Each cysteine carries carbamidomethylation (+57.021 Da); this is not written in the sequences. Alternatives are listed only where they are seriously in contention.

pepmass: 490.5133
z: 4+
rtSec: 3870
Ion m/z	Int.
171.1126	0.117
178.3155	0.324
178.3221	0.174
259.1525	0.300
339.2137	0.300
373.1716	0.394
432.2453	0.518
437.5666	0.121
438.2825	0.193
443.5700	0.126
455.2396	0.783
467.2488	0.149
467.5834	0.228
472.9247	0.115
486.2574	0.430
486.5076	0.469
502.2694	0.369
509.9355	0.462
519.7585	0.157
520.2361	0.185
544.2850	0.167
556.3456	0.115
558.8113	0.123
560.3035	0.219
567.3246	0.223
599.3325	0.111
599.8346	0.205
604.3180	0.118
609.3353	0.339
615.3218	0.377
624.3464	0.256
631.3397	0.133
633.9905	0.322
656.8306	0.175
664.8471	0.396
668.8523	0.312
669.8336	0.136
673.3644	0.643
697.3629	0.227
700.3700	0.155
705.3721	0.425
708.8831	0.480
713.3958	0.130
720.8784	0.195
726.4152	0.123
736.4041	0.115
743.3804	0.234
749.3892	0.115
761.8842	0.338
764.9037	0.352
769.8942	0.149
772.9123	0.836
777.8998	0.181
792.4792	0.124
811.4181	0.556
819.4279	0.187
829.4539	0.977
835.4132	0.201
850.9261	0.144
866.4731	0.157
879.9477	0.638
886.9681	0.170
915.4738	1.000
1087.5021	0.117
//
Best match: LAHVEGLEHLTQAQLDGK (almost certain)
Intensity explained: 71%
Bond coverage: 15 of 17
Measured neutral mass: 1958.024 Da
Residues whose order the peaks leave open: L1-A2, L7-E8
Peak annotations: 171.1126 is int. GL; 339.2137 is c3+; 432.2453 is y4+; 438.2825 is c4+; 443.5700 is b12+++; 467.2488 is b13+++; 467.5834 is b13+++ isotope; 472.9247 is c13+++; 486.2574 is parent-NH3++++; 486.5076 is parent-NH3++++ isotope; 502.2694 is c9++; 509.9355 is b14+++; 544.2850 is z5+; 558.8113 is c10++; 560.3035 is y5+; 567.3246 is c5+; 609.3353 is c11++; 615.3218 is z6+; 624.3464 is c6+; 631.3397 is y6+; 664.8471 is b12++; 668.8523 is z12++; 673.3644 is c12++; 697.3629 is z13++; 700.3700 is b13++; 705.3721 is y13++; 708.8831 is c13++; 743.3804 is z7+; 761.8842 is z14++; 769.8942 is y14++; 772.9123 is c14++; 811.4181 is z15++; 819.4279 is y15++; 829.4539 is c15++; 866.4731 is c8+; 879.9477 is z16++; 886.9681 is c16++; 915.4738 is c17++

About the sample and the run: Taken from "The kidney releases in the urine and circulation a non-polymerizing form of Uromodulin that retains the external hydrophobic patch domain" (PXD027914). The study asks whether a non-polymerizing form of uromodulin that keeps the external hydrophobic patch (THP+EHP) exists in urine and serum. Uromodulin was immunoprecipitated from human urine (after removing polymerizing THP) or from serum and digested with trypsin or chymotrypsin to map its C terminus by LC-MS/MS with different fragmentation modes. The sample: organism: Homo sapiens; method: Orbitrap Fusion Lumos, trypsin digest, EThcD. Peptides were produced with trypsin as the protease. Precursor fragmentation: EThcD.